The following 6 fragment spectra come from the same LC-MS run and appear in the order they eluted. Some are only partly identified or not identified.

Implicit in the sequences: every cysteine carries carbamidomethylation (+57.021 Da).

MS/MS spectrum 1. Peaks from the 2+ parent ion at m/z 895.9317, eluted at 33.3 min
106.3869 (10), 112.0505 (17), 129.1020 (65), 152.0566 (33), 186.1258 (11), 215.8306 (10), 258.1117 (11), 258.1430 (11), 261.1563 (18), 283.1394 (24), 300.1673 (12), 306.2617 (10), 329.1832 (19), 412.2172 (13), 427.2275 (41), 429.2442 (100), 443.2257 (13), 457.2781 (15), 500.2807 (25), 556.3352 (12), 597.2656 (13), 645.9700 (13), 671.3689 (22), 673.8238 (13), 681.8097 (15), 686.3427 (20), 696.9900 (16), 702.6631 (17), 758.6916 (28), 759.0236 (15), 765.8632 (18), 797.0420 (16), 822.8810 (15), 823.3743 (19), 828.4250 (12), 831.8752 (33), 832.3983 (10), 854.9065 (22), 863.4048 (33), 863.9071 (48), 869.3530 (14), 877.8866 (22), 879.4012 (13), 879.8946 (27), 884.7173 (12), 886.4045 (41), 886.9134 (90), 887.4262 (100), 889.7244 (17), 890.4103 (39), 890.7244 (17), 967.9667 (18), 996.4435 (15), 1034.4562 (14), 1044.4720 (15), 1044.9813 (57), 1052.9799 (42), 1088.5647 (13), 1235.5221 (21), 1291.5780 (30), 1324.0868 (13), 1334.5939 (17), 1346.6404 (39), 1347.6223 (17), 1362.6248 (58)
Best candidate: KAEKVDM(diox)EAAGEAPANK (90%)
Modified residues: dioxidation on M7; Formula: C73H123N21O29S; Error: -1.6 ppm; Share of listed intensity explained: 47%; Bonds covered: 11 of 16; Protein's organism: Bacteroides intestinalis; Observed mass: 1789.849 Da; Order not shown by the fragments: A2-E3, M7-E8, G11-E12, P14-A15
Fragment ions: 129.1020 -> y1-H2O | 258.1430 -> int(EK) | 261.1563 -> y2 | 283.1394 -> int(PAN) | 329.1832 -> b3 | 412.2172 -> y4-NH3 | 429.2442 -> y4 | 457.2781 -> b4 | 500.2807 -> y5 | 556.3352 -> b5 | 671.3689 -> b6 | 681.8097 -> b13++ | 686.3427 -> y7 | 765.8632 -> b15++ | 822.8810 -> b16++ | 823.3743 -> y16-NH3++ | 828.4250 -> y9 | 831.8752 -> y16++ | 886.9134 -> prec-H2O++ | 887.4262 -> prec-NH3++ | 1235.5221 -> y12 | 1291.5780 -> b12 | 1334.5939 -> y13 | 1362.6248 -> b13

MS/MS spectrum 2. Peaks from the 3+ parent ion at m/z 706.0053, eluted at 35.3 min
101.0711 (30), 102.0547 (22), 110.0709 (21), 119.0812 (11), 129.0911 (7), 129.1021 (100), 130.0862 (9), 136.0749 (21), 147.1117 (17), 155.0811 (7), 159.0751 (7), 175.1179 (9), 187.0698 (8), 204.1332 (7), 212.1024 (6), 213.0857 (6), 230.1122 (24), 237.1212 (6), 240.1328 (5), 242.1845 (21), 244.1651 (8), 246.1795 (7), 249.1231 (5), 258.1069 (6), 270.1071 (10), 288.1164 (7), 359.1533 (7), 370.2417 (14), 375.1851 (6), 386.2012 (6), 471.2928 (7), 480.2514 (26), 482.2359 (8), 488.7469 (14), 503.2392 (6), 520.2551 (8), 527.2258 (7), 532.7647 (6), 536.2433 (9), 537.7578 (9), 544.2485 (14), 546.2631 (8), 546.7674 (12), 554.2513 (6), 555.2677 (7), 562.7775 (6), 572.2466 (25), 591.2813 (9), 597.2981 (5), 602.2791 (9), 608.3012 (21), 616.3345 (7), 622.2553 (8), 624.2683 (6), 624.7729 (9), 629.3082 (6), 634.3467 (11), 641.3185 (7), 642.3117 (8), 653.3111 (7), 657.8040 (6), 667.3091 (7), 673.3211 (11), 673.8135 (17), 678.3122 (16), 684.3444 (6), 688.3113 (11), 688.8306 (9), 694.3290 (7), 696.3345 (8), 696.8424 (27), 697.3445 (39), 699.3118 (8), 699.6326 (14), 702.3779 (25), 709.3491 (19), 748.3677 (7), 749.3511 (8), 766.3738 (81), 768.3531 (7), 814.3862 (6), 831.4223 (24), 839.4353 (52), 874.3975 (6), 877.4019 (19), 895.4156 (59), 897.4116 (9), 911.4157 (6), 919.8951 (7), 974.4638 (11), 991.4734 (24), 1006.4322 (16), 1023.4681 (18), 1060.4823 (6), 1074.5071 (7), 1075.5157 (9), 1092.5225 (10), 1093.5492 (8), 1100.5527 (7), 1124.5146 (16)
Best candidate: IKQTYGNGETQEGTQSM(ox)VK as its M+1 isotope (99%)
Modified residues: oxidation on M17; Formula: C87H143N25O34S; Share of listed intensity explained: 50%; Bonds covered: 13 of 18; Observed mass: 2114.994 Da (M+1 peak); Order not shown by the fragments: I1-K2, G6-E9, S16-M17
Fragment ions: 101.0711 -> immonium Q | 102.0547 -> immonium E | 129.1021 -> y1-H2O | 130.0862 -> y1-NH3 | 136.0749 -> immonium Y | 147.1117 -> y1 | 242.1845 -> b2 | 246.1795 -> y2 | 270.1071 -> int(GET-H2O) | 288.1164 -> int(GET) | 359.1533 -> int(ETQ) | 370.2417 -> b3 | 471.2928 -> b4 | 480.2514 -> y4 | 503.2392 -> y9-H2O++ | 537.7578 -> b10-H2O++ | 546.7674 -> b10++ | 554.2513 -> y10-NH3++ | 591.2813 -> y5-NH3 | 602.2791 -> b11-NH3++ | 608.3012 -> y5 | 616.3345 -> b5-H2O | 634.3467 -> b5 | 709.3491 -> y6 | 748.3677 -> y7-H2O | 749.3511 -> y7-NH3 | 766.3738 -> y7 | 877.4019 -> y8-H2O | 895.4156 -> y8 | 991.4734 -> b9 | 1006.4322 -> y9-NH3 | 1023.4681 -> y9 | 1074.5071 -> b10-H2O | 1075.5157 -> b10-H2O isotope | 1092.5225 -> b10 | 1124.5146 -> y10

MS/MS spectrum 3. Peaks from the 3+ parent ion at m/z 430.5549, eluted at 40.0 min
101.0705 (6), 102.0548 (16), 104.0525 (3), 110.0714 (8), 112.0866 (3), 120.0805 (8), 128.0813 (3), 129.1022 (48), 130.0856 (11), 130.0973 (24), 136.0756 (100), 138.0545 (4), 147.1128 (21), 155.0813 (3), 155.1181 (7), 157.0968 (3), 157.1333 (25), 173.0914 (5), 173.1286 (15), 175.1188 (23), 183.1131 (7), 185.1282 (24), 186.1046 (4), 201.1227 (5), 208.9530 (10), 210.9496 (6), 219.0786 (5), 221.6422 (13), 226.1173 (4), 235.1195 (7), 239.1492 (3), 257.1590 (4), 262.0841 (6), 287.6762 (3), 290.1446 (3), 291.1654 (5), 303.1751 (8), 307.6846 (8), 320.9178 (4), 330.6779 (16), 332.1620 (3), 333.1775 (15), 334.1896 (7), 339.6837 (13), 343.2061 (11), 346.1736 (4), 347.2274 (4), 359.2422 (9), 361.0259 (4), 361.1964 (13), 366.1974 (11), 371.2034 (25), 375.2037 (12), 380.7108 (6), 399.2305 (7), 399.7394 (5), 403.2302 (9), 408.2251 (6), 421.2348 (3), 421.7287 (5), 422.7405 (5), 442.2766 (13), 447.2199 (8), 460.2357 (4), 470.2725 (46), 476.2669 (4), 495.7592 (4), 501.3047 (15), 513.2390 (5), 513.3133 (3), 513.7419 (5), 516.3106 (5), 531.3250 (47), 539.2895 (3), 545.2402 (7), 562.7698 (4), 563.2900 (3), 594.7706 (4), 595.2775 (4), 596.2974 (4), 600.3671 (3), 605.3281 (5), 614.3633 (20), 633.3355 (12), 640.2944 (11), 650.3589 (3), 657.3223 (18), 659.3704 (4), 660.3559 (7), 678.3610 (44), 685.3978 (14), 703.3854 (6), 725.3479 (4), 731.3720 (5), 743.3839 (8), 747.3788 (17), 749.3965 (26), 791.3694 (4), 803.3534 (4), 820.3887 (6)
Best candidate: VRDVYNIN(-nh3)GEK (30%); alternatively VRDVYN(-nh3)INGEK (25%)
The site of the modification is ambiguous.
Observed mass: 1288.643 Da
Fragment ions for the first candidate: 102.0548 -> immonium E | 112.0866 -> immonium R-NH3 | 120.0805 -> b2-NH3++ | 129.1022 -> y1-H2O | 130.0856 -> y1-NH3 | 136.0756 -> immonium Y | 147.1128 -> y1 | 186.1046 -> b3++ | 239.1492 -> b2-NH3 | 333.1775 -> y3 | 343.2061 -> a3 | 371.2034 -> b3 | 421.7287 -> b7-H2O++ | 442.2766 -> a4 | 470.2725 -> b4 | 633.3355 -> b5 | 640.2944 -> y6-NH3 | 657.3223 -> y6 | 747.3788 -> b6 | 803.3534 -> y7-NH3 | 820.3887 -> y7

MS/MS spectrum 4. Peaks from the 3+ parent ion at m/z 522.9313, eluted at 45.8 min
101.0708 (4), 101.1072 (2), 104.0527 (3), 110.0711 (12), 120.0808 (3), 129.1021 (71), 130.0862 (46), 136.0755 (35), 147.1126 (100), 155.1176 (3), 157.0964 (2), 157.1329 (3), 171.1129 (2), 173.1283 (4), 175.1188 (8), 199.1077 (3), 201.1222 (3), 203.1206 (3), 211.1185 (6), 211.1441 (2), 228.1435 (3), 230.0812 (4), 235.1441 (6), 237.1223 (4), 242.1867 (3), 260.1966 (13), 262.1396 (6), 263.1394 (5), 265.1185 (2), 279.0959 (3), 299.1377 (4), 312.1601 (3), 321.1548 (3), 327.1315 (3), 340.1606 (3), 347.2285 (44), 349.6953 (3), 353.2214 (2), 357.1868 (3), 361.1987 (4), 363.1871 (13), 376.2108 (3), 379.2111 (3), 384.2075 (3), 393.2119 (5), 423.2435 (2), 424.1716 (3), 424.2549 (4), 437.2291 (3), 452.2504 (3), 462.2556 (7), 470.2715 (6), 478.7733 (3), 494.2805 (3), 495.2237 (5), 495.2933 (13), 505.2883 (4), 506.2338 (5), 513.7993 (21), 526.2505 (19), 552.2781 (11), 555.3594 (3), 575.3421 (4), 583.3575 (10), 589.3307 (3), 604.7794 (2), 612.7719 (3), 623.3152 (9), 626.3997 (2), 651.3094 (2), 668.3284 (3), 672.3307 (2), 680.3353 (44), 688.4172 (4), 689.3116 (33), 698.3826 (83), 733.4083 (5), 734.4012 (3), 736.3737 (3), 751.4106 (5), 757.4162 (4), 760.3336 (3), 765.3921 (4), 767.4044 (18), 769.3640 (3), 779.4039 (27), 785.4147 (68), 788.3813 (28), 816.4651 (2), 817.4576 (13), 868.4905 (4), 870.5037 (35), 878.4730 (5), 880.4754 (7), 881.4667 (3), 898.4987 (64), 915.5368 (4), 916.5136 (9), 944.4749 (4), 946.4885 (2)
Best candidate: KPTD(-h2o)GAAGVVYYTDK (50%); alternatively KPT(-h2o)DGAAGVVYYTDK (35%)
The site of the modification is ambiguous.
Observed mass: 1565.772 Da
Fragment ions for the first candidate: 101.1072 -> a1 | 129.1021 -> y1-H2O | 130.0862 -> y1-NH3 | 136.0755 -> immonium Y | 147.1126 -> y1 | 262.1396 -> y2 | 312.1601 -> b7++ | 327.1315 -> int(TD(-h2o)GA) | 363.1871 -> y3 | 526.2505 -> y4 | 552.2781 -> b6 | 623.3152 -> b7 | 680.3353 -> b8 | 689.3116 -> y5 | 751.4106 -> a9 | 779.4039 -> b9 | 788.3813 -> y6 | 878.4730 -> b10 | 944.4749 -> y8

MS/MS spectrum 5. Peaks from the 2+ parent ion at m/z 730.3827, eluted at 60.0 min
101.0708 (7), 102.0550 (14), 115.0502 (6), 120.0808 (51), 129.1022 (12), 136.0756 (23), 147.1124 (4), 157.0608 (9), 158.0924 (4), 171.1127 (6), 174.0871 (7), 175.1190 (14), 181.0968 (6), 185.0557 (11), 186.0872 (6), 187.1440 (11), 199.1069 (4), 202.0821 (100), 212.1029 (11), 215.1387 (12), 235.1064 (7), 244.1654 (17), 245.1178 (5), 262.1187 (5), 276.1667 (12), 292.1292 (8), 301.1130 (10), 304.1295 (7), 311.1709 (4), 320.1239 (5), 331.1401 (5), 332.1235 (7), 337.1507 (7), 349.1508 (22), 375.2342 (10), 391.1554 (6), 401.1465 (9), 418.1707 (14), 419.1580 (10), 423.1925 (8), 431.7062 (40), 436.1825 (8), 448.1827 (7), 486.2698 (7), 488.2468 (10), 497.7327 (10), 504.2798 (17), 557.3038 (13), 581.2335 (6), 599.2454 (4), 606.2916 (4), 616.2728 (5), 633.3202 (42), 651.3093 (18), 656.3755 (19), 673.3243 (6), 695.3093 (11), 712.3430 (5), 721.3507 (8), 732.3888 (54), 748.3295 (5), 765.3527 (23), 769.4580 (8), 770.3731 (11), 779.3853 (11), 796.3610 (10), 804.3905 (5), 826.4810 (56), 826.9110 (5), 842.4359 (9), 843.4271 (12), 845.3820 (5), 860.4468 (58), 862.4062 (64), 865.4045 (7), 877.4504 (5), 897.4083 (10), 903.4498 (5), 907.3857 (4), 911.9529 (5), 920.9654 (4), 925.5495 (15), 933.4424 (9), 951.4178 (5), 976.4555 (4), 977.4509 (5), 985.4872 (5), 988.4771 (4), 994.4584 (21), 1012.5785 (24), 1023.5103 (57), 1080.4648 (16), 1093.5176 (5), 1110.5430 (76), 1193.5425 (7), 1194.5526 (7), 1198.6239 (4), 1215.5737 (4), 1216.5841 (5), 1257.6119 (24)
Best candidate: FN(deam)GQSVGIVANQPK (98%)
Modified residues: deamidation on N2; Formula: C64H102N18O21; Error: +2.8 ppm; Share of listed intensity explained: 20%; Bonds covered: 10 of 13; Observed mass: 1458.751 Da; Order not shown by the fragments: F1-G3, N11-Q12
Fragment ions: 101.0708 -> immonium Q | 120.0808 -> immonium F | 129.1022 -> y1-H2O | 147.1124 -> y1 | 235.1064 -> a2 | 244.1654 -> y2 | 292.1292 -> a3 | 320.1239 -> b3 | 448.1827 -> b4 | 486.2698 -> y4 | 557.3038 -> y5 | 616.2728 -> b6-H2O | 656.3755 -> y6 | 769.4580 -> y7 | 804.3905 -> b8 | 826.4810 -> y8 | 903.4498 -> b9 | 925.5495 -> y9 | 1012.5785 -> y10 | 1216.5841 -> b12

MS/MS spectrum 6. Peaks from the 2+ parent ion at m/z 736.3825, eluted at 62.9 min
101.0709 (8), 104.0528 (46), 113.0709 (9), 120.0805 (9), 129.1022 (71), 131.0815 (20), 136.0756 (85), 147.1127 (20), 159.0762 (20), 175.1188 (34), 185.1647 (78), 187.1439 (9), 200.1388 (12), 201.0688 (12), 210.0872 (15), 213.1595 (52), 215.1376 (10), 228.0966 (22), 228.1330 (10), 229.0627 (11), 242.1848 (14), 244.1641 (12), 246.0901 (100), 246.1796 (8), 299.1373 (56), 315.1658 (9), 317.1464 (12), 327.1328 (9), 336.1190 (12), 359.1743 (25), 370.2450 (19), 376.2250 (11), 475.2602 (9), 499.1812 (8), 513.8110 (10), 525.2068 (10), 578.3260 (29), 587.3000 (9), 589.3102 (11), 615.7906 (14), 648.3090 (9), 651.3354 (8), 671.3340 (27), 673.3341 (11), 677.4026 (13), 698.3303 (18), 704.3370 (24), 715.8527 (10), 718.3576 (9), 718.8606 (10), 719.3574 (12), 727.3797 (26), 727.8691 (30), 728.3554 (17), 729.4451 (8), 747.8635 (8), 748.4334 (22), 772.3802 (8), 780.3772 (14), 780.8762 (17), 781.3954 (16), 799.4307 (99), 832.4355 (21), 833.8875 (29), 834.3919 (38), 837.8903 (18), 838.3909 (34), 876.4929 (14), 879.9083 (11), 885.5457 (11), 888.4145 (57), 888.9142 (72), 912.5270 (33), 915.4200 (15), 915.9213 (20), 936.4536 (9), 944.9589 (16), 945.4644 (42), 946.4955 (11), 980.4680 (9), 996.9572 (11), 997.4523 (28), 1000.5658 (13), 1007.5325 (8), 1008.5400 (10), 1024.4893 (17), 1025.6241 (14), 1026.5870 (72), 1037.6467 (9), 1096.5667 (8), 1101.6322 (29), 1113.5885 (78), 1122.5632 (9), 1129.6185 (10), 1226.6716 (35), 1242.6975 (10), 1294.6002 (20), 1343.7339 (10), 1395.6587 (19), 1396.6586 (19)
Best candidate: MNLSNLKPAEGST(-h2o)K (15%); alternatively MNLSNLKPAE(-h2o)GSTK (10%); alternatively MNLSNLKPAEGS(-h2o)TK (10%)
The site of the modification is ambiguous.
Observed mass: 1470.750 Da
Fragment ions for the first candidate: 104.0528 -> immonium M | 129.1022 -> y1-H2O | 147.1127 -> y1 | 210.0872 -> int(GST(-h2o)-H2O) | 228.0966 -> int(GST(-h2o)) | 229.0627 -> b2-NH3 | 246.0901 -> b2 | 315.1658 -> int(NLS) | 359.1743 -> b3 | 671.3340 -> y7 | 673.3341 -> b6 | 727.3797 -> prec-H2O++ | 727.8691 -> prec-NH3++ | 799.4307 -> y8 | 1008.5400 -> y10-H2O | 1096.5667 -> y11-NH3 | 1113.5885 -> y11 | 1226.6716 -> y12

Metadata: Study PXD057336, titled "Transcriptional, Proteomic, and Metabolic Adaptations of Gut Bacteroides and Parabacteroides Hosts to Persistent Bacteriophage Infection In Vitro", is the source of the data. The study asks how gut Bacteroides and Parabacteroides hosts adapt to persistent phage infection (crAss-like and other phages), allowing phage and host to coexist. Four phage-host pairs were serially co-cultured with phage, or without phage as controls, for 5 days in FAB medium, with 4 biological replicates each. Cell pellets and culture supernatants were collected at mid-log phase on day 5 for proteomics. Digestion protease: trypsin. Instrument and fragmentation method: Orbitrap Exploris 480, HCD.